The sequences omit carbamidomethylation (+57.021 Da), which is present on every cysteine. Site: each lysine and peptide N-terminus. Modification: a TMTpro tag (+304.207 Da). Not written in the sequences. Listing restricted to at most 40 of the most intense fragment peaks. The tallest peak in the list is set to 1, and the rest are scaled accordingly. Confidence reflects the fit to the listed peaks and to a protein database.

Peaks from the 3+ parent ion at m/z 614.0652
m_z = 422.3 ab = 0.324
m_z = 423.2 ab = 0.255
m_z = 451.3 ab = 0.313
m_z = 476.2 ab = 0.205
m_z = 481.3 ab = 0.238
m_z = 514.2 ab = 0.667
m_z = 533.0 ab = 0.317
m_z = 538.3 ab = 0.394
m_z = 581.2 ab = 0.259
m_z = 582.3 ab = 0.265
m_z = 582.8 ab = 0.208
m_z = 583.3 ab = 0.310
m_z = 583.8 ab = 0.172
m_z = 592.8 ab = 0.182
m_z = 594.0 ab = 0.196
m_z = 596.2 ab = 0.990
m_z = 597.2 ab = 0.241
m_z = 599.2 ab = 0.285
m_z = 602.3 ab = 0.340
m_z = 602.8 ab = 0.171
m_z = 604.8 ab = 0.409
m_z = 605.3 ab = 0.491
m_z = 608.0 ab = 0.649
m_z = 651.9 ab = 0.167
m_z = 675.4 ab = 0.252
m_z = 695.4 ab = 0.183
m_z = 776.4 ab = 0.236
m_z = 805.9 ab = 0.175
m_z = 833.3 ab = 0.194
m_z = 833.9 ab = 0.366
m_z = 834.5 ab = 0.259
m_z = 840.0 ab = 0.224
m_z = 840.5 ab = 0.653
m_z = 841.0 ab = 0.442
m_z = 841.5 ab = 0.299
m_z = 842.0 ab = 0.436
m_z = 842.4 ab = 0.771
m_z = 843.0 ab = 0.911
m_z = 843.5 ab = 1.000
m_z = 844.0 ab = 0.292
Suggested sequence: KLTLTHSK (0.99)
Mods: only the fixed ones; Molecular formula: C65[13C]21H149N15[15N]6O21; Theoretical neutral mass: 1839.1764 Da; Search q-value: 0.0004; Organism: Homo sapiens; Order not fixed by the main ion series: K1-T3
Fragment annotation: 451.3 [y1], 538.3 [y2], 675.4 [y3], 776.4 [y4], 476.2 [b3^2], 533.0 [b4^2], 583.3 [b5^2], 651.9 [b6^2], 695.4 [b7^2], 608.0 [precursor-H2O^3]

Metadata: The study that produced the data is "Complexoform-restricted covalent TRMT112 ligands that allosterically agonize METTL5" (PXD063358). Origin (species): Homo sapiens. Sample details: strain: Ramos; material: cells; extract: streptavidin enrichment of probe-labelled proteins (protein-directed ABPP); method: TMT multiplex, MS3, Orbitrap; multiplexed conditions: DMSO or competitors FWG-1A, FWG-1B, FWG-2A, FWG-2B (50 µM, 3 h) followed by alkyne probes FWG-3A, FWG-3B, FWG-4A, FWG-4B (10 µM, 1 h); fraction: 01. Proteins were proteolysed with trypsin. Fragmented by CID. Fragment m/z values are accurate only to about 0.5.